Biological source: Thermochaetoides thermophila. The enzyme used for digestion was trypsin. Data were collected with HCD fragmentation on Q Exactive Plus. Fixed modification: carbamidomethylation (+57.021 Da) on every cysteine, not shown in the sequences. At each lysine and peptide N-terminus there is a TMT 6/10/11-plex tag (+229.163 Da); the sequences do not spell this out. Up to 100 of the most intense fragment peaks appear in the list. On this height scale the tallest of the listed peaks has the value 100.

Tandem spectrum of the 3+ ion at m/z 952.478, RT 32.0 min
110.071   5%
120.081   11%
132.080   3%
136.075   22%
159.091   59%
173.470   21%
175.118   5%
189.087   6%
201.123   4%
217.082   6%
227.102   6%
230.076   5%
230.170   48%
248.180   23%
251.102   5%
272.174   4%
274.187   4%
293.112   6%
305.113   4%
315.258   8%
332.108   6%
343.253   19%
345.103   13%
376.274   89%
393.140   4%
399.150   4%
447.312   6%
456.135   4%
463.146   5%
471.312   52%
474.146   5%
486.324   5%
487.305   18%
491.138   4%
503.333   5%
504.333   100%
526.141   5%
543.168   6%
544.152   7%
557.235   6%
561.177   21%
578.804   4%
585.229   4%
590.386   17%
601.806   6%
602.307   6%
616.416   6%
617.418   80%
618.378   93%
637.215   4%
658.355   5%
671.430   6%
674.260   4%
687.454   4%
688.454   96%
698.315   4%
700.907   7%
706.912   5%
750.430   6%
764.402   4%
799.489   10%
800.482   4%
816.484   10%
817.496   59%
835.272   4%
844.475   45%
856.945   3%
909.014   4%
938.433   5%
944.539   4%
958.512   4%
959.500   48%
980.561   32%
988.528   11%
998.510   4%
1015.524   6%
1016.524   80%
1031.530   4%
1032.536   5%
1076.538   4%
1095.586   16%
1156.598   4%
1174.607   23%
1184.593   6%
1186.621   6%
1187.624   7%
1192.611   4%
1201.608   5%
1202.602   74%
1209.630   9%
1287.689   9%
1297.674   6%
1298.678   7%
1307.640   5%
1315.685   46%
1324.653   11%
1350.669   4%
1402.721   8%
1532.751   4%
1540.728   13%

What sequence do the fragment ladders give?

Converting the precursor at m/z 952.478 (3+) to neutral mass gives 2854.412 Da.

y ladder, starting at 19.018 for water plus a proton, read from the C-terminus:
y1 376.274: +357.256 = K(+229.16)
y2 504.333: +128.059 = Q
y3 617.418: +113.085 = L/I
y4 688.454: +71.036 = A
y5 817.496: +129.042 = E
y6 980.561: +163.065 = Y
y7 1095.586: +115.025 = D
y8 1209.630: +114.044 = N
y9 1324.653: +115.023 = D
y11 1540.728: +216.075 = a gap that fits D + T, or E + S (order open)
Taking the last y ion from MH+ leaves 1314.69 = an unresolved gap

b series read N-terminus first; origin at a proton (1.007):
b1 343.253: +342.246 = L/I with the terminal +229.16
b2 471.312: +128.059 = Q
b3 618.378: +147.066 = F
b5 844.475: +226.097 = a gap that fits E + P (order open)
b6 959.500: +115.025 = a gap consistent with D
b7 1016.524: +57.024 = G
b8 1202.602: +186.078 = W
b9 1315.685: +113.083 = L/I
b10 1402.721: +87.036 = S

The complement of y 1324.653 lies 129.05 from b 1402.721: E

Reading, N- to C-terminus: LQF<226.097><115.025>GWLSEDNDYEALQK (unresolved stretches are given as masses). I and L are not distinguished.

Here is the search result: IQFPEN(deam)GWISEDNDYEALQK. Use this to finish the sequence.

Gap 226.097 -> PE (226.095)
Gap 115.025 -> N(deam) (115.027)
Its calculated mass is 2854.407 Da, and the precursor gives 2854.412.

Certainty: firm, 99%
Annotated peaks:
mz,ion
376.27,y1+ +K
504.33,y2+ +Q
617.42,y3+ +L
688.45,y4+ +A
817.50,y5+ +E
980.56,y6+ +Y
1095.59,y7+ +D
1209.63,y8+ +N
1324.65,y9+ +D
1540.73,y11+ +SE
343.25,b1+ +I
471.31,b2+ +Q
618.38,b3+ +F
844.48,b5+ +PE
959.50,b6+ +N(deam)
1016.52,b7+ +G
1202.60,b8+ +W
1315.69,b9+ +I
1402.72,b10+ +S
486.32,y2-H2O+
487.31,y2-NH3+
671.43,y4-NH3+
799.49,y5-H2O+
1192.61,y8-NH3+
1307.64,y9-NH3+
998.51,b7-H2O+
1184.59,b8-H2O+
1297.67,b9-H2O+
315.26,a1+
590.39,a3+
816.48,a5+
988.53,a7+
1174.61,a8+
1287.69,a9+
189.09,int. SE-CO
201.12,int. IS
217.08,int. SE
227.10,int. PE
230.08,int. DN
293.11,int. YE
332.11,int. SED
345.10,int. DND
393.14,int. NDY
399.15,int. PEN(deam)G
474.15,int. EDND
585.23,int. PEN(deam)GW
698.32,int. PEN(deam)GWI
120.08,immonium F
136.08,immonium Y
159.09,immonium W
230.17,tag ion
1298.68,b9-H2O+ iso1